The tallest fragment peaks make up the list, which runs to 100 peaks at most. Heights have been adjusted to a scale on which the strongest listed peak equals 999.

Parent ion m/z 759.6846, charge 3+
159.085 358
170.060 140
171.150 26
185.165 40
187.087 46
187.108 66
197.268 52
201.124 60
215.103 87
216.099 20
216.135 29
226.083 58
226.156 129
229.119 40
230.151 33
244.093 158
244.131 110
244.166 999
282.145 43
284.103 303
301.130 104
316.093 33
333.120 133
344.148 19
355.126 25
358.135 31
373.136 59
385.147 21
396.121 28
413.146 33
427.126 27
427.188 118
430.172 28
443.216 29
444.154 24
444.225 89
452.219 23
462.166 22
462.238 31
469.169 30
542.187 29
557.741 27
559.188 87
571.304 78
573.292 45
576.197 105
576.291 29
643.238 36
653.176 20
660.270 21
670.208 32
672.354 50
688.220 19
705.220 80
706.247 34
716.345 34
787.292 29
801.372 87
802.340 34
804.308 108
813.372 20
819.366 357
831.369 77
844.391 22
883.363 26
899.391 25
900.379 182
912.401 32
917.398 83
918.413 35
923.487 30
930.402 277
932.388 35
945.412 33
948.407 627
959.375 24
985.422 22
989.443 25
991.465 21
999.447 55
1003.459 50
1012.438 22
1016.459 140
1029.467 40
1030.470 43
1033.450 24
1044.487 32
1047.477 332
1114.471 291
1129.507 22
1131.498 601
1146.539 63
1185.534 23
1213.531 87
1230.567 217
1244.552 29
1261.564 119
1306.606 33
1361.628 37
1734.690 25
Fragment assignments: y2 (244.17) | y3 (462.24) | y6 (819.37) | y7 (948.41) | y8 (1047.48) | y9 (1146.54) | y10 (1261.56) | b2 (301.13) | b3 (430.17) | b5 (660.27) | b7 (917.40) | b8 (1016.46) | b9 (1131.50) | b10 (1230.57) | y2-H2O (226.16) | y3-H2O (444.23) | y6-NH3 (802.34) | y7-H2O (930.40) | y8-H2O (1029.47) | y9-NH3 (1129.51) | y10-NH3 (1244.55) | b2-NH3 (284.10) | b3-NH3 (413.15) | b4-NH3 (542.19) | b5-NH3 (643.24) | b7-H2O (899.39) | b7-NH3 (900.38) | b8-NH3 (999.45) | b9-NH3 (1114.47) | b9-NH3²⁺ (557.74) | b10-NH3 (1213.53) | internal VD-CO (187.11) | internal EV-CO (201.12) | internal VD (215.10) | internal NE-CO (216.10) | internal NE-H2O (226.08) | internal EV (229.12) | internal TK (230.15) | internal NE (244.09) | internal NW(+31.99) (333.12) | internal EVD (344.15) | internal NEE-H2O (355.13) | internal NEN (358.14) | internal NEE (373.14) | internal EVDV (443.22) | internal ENW(+31.99)-H2O (444.15) | internal ENW(+31.99) (462.17) | y8-H2O M+1 (1030.47)
Top candidate: WNEETKEVDVVENENW(+31.99)PK 90%
Calculated monoisotopic mass: 2276.0233 Da
Mass error: +3.8 ppm
Backbone bonds with an ion: 11 of 17
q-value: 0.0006
Protein match: APP protein (app, Q50JB7)
Measured neutral mass: 2276.032 Da
Residues the ladder does not order: W1-N2, E4-T5, K6-E7, N13-N15, P17-K18

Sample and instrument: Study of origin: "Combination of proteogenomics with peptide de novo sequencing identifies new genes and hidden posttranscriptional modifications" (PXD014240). Organism of origin: Sordaria macrospora. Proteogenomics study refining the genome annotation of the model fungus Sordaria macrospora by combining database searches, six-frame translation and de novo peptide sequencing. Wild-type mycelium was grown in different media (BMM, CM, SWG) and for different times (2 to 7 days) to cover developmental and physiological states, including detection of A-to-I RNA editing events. Experimental condition: strain: R19027 (wild type); genotype: wild type; genome: PRJNA391581; material: mycelium; time: 7 days; medium: BMM liquid medium; method: trypsin digestion, pH 8. Protease used: trypsin.